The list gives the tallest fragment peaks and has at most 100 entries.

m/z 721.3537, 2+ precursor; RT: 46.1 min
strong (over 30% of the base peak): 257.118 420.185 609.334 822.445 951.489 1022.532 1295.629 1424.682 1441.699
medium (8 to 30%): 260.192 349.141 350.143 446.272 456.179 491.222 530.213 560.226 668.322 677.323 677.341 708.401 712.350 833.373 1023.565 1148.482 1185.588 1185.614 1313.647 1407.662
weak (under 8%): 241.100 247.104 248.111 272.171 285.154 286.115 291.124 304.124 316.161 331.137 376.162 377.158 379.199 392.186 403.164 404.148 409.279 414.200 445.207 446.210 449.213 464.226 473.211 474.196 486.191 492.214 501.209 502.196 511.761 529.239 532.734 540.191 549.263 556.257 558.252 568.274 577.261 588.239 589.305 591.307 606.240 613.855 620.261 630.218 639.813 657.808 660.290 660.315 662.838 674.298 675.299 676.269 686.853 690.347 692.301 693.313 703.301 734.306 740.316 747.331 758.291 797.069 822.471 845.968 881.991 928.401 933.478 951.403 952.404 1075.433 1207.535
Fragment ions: 1022.532 [y8], 609.334 [y4], 1295.629 [y10-H2O], 951.489 [y7], 1441.699 [precursor], 822.445 [y6], 257.118 [b3], 420.185 [b4], 491.222 [b5], 446.272 [y3], 1313.647 [y10], 708.401 [y5], 1185.588 [y9], 260.192 [y2], 712.350 [precursor-H2O^2], 677.323 [y11-NH3^2], 833.373 [b8], 734.306 [b7], 933.478 [y7-H2O], 474.196 [b5-NH3], 473.211 [b5-H2O], 620.261 [b6], 403.164 [b4-NH3], 449.213 [int. VYW], 511.761 [y8^2]
Candidate sequences:
1) AGQYAENVYWLK (very high, 99%)
Elemental formula: C68H96N16O19
Mass error: -7.6 ppm
Cleavages seen: 9 of 11
Order not fixed by the main ion series: A1-G2, L11-K12

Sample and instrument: Protease used: trypsin.